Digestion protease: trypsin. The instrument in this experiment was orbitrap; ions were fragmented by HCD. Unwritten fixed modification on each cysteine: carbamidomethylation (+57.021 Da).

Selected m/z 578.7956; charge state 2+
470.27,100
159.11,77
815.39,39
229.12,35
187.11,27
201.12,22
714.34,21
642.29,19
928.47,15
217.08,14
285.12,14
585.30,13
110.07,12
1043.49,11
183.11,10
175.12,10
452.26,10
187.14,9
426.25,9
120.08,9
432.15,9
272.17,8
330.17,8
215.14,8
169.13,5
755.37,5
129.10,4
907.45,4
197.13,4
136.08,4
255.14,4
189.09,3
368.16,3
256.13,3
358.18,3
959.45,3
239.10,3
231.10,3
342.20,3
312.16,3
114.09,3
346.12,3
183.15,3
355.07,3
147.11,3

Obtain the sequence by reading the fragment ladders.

For the precursor at m/z 578.7956 in charge state 2+, the neutral mass is 1155.577 Da.

y-ion ladder, read starting at the C-terminus, from H2O plus a proton (19.018):
y1 175.12: +156.10 = R
y2 272.17: +97.05 = P
y4 470.27: +198.10 = a gap consistent with P + T
y5 585.30: +115.03 = D
y6 714.34: +129.04 = E
y7 815.39: +101.05 = T
y8 928.47: +113.08 = L/I
From the last y ion to the intact peptide (MH+): 228.11 = a gap consistent with D + L/I, or E + V

The b ions, taken from the N-terminus, build up from a proton (1.007):
b2 229.12: +228.11 = a gap consistent with D + L/I, or E + V, or M + P
b3 342.20: +113.08 = L/I

The steps fix <228.11>LTED<198.10>PR, where a mass stands for residues that they leave open. L stands for leucine or isoleucine, which have the same mass.

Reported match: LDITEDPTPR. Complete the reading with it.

The gap of 228.11 is LD, calculated 228.111.
The gap of 198.10 is PT, calculated 198.100.
The whole peptide comes to 1155.577 Da, against 1155.577 measured.

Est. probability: 0.99
Ions assigned:
y1: 175.12
internal IT-CO: 187.14
internal IT-H2O: 197.13
a2: 201.12
internal IT: 215.14
b2: 229.12
internal TE: 231.10
y2-NH3: 255.14
y2: 272.17
internal DIT-H2O: 312.16
internal DIT: 330.17
b3: 342.20
internal TED: 346.12
y4-H2O: 452.26
y4: 470.27
y5: 585.30
y6: 714.34
y7: 815.39
y8: 928.47